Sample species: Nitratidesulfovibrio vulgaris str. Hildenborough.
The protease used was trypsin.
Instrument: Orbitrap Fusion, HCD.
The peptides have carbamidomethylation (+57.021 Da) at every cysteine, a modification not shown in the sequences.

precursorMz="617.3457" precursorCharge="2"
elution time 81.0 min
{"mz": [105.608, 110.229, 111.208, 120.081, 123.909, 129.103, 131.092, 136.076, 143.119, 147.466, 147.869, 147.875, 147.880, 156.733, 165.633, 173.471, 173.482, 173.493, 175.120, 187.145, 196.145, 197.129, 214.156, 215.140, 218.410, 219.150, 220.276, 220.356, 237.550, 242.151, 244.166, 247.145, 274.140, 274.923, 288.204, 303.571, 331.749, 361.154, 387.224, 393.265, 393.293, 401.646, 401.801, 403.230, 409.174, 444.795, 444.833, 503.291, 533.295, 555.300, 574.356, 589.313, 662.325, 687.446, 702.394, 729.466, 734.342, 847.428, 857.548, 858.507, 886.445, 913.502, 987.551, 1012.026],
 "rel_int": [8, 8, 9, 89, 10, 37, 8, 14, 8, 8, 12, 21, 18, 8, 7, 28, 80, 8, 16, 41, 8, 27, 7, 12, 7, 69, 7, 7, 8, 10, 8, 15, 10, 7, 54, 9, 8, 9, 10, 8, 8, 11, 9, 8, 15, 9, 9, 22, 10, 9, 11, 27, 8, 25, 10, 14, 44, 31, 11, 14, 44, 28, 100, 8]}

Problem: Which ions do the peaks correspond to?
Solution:
| m/z | ion |
|---|---|
| 120.081 | imm F |
| 175.120 | y1 |
| 219.150 | a2 |
| 247.145 | b2 |
| 503.291 | y4 |
| 729.466 | y6 |
| 858.507 | y7 |
| 987.551 | y8 |

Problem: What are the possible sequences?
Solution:
1. FVEELLQTVR | secure